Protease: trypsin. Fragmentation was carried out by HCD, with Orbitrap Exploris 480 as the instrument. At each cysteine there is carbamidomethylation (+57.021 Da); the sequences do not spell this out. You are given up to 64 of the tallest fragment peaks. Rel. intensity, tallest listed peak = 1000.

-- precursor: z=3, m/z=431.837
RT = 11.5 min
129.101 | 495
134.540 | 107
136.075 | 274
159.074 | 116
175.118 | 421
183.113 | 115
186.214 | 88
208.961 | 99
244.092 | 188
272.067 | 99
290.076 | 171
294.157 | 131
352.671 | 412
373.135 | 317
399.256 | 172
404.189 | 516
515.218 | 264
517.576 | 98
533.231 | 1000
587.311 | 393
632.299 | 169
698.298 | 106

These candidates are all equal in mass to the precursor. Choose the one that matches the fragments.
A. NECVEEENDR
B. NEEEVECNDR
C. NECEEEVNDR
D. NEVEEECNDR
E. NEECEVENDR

Answer: E (NEECEVENDR). For the b and y ions, the match counts are 4 for A, 4 for B, 4 for C, 3 for D and 6 for E.

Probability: 0.99
Peak labels: {"175.118": "y1", "244.092": "b2", "373.135": "b3", "404.189": "y3", "515.218": "y4-H2O", "533.231": "y4", "632.299": "y5"}